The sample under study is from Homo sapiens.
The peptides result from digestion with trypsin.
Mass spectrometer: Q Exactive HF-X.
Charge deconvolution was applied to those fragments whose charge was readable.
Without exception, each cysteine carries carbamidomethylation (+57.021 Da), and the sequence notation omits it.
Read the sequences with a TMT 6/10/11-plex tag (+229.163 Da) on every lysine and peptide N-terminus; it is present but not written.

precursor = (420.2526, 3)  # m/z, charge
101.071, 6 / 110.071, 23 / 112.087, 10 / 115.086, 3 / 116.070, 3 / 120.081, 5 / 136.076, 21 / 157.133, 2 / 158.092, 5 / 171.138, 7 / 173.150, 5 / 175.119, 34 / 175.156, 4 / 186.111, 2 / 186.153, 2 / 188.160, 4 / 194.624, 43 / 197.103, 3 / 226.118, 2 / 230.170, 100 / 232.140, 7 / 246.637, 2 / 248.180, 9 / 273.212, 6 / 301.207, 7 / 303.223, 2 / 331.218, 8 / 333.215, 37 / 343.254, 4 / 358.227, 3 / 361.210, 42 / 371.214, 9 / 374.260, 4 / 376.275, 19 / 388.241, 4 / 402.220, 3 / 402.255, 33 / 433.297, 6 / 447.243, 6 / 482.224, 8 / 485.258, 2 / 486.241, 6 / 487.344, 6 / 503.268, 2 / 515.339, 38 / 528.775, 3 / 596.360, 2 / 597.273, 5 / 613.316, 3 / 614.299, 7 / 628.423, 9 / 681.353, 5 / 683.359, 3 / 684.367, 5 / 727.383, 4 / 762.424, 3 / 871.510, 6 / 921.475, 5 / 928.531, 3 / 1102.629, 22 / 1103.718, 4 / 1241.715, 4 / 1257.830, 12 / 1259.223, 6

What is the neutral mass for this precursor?
The expression (m/z − 1.00728) × 3 evaluates to 1257.736 Da.

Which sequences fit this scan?
TALLQDGRR
Estimated confidence: very high, 99%
Close rivals: nothing close

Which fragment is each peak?
101.071 [imm. Q], 112.087 [imm. R-NH3], 158.092 [y1-NH3], 175.119 [y1], 186.111 [y3-NH3²⁺], 194.624 [y3²⁺], 230.170 [whole tag], 303.223 [a1], 331.218 [b1], 371.214 [y3-NH3], 374.260 [a2], 388.241 [y3], 402.255 [b2], 485.258 [y4-H2O], 486.241 [y4-NH3], 487.344 [a3], 503.268 [y4], 515.339 [b3], 613.316 [y5-H2O], 614.299 [y5-NH3], 628.423 [b4], 727.383 [y6-NH3], 871.510 [b6], 928.531 [b7]